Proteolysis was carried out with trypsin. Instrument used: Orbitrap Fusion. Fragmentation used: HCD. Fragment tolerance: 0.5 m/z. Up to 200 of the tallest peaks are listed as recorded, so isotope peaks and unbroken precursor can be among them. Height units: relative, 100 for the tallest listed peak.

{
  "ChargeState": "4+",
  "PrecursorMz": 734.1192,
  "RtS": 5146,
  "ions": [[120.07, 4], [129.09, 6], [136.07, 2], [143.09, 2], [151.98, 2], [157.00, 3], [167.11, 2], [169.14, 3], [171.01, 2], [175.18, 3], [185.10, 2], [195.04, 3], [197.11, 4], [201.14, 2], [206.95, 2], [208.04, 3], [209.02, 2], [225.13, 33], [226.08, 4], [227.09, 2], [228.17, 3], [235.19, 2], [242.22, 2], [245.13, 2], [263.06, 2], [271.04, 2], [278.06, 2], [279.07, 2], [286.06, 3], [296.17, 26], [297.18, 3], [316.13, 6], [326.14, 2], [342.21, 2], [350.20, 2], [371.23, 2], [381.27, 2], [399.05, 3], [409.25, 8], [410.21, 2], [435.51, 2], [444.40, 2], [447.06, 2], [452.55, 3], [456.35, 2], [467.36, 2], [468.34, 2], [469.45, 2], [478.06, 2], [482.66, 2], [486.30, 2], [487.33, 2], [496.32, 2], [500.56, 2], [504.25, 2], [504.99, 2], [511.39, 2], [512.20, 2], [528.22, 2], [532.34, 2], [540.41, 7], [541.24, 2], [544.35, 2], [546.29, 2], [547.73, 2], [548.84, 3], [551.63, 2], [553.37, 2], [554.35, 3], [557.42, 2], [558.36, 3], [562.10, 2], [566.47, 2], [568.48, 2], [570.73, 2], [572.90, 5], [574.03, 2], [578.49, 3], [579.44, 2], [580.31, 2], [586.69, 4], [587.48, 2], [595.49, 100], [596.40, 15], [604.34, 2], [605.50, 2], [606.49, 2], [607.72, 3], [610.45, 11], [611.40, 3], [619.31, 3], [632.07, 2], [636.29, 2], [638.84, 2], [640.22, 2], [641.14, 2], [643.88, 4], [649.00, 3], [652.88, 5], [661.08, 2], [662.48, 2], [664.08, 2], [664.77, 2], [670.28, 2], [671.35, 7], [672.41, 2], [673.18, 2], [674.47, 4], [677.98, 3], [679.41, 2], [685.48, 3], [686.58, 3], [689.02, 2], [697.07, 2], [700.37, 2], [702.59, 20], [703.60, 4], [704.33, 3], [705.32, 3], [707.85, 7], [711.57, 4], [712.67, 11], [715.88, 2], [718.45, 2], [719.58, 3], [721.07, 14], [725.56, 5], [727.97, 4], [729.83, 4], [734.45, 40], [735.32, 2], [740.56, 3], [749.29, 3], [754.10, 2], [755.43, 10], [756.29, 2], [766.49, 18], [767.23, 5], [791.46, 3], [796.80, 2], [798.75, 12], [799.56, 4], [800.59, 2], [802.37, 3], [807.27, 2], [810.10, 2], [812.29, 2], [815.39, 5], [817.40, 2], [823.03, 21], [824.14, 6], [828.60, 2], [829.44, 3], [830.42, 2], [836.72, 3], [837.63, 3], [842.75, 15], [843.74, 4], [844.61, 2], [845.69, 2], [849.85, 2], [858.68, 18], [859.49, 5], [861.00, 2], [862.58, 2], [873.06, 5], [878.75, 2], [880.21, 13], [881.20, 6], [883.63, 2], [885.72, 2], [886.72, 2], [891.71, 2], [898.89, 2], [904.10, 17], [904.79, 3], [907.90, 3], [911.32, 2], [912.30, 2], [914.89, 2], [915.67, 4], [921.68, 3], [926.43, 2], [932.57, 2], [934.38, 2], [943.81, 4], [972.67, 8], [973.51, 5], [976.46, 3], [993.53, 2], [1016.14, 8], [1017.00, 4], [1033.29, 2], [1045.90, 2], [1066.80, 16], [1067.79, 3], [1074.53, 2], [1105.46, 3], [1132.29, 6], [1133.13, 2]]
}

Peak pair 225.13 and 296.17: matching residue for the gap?
A difference of 71.04 is observed; it matches alanine (A), residue mass 71.04.

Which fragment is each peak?
175.18,y1 +R
993.53,y7
595.49,y9++ +PV
823.03,y13++
858.68,y14++ +A
972.67,y16++ +DI
1016.14,y17++ +S
1066.80,y18++ +T
755.43,y19+++ +M
798.75,y20+++ +M
842.75,y21+++ +M
880.21,y22+++ +L
904.10,y23+++ +A
225.13,b2 +SH
296.17,b3 +A
409.25,b4 +L
671.35,b6 +MM
802.37,b7 +M
1105.46,b10 +TSD
197.11,a2
410.21,b4 M+1
672.41,b6 M+1

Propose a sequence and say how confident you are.
SHALMMMTSDIALKVDPVYRPIC(+57.02)ER (confidence 99%)

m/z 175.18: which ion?
Assignment for m/z 175.18: y1, i.e. the last residue (R), charge 1+.